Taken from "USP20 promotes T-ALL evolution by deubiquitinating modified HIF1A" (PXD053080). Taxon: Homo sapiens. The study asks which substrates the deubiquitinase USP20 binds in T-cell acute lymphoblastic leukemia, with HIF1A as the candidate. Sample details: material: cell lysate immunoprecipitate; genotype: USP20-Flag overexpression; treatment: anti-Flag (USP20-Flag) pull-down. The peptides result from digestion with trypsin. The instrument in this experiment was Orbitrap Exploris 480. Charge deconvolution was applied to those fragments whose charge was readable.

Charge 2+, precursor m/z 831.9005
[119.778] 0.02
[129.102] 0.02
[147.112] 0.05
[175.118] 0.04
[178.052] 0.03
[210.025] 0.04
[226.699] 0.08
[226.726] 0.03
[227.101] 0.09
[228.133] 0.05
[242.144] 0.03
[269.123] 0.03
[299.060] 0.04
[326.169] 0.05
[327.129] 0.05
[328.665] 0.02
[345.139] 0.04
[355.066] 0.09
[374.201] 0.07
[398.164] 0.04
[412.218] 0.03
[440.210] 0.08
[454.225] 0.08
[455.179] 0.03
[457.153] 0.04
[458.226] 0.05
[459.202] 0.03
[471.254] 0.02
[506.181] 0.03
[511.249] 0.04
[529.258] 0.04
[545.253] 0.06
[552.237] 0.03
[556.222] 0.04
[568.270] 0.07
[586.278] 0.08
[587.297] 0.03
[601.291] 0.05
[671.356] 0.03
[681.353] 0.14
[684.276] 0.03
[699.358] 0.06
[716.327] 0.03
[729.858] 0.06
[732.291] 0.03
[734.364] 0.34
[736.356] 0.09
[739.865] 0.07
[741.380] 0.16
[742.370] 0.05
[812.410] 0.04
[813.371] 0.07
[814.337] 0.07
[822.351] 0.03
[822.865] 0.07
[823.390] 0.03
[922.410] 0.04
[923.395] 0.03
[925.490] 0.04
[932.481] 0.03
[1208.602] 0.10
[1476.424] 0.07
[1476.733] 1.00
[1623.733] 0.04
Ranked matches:
#1 GEPGGGPGELAPVGPDEK (0.99)
Mods: none | Precursor error: -1.9 ppm | Matched intensity: 39% | From protein: Forkhead box protein G1 (FOXG1, P55316) | Position in protein: 128-145 | Observed mass: 1661.786 Da
Annotated peaks:
mz,ion
129.102,y1-H2O
147.112,y1
269.123,int PGGG
398.164,b5
455.179,b6
545.253,y5
552.237,b7
729.858,y16-H2O²⁺
741.380,y7
812.410,y8
823.390,p-NH3²⁺
922.410,b11
925.490,y9
1208.602,y12
1476.733,y16